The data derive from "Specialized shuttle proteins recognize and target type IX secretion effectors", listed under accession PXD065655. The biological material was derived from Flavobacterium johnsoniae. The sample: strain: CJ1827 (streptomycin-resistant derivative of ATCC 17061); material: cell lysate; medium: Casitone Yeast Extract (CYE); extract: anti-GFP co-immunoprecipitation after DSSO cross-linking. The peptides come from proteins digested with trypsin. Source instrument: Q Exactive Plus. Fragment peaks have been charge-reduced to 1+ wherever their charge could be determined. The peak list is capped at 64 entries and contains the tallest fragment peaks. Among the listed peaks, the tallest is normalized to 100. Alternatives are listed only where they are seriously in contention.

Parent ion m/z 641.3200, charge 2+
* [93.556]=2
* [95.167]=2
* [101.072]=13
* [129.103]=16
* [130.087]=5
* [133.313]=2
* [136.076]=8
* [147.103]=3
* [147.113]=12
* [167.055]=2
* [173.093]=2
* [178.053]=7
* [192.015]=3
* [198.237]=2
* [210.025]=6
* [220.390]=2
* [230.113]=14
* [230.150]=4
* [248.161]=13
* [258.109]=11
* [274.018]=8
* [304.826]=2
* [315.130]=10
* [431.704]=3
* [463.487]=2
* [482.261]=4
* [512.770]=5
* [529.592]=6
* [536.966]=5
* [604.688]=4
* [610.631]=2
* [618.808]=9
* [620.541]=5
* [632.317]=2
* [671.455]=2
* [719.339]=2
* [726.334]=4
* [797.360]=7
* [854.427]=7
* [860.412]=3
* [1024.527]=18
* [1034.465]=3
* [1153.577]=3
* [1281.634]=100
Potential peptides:
1. [Carbamidomethyl]-AEGLKEDAYTK	80%
2. AE[Carbamidomethyl]GLKEDAYTK	5%
Localization is not certain.
Fragment ions, assuming the first: 147.113 -> y1, 248.161 -> y2, 482.261 -> y4, 726.334 -> y6, 854.427 -> y7, 1024.527 -> y9, 512.770 -> y9++, 1153.577 -> y10, 258.109 -> b2, 315.130 -> b3, 129.103 -> y1-H2O, 130.087 -> y1-NH3, 230.150 -> y2-H2O, 101.072 -> a1, 230.113 -> a2, 632.317 -> prec-H2O++, 1281.634 -> prec, 136.076 -> imm Y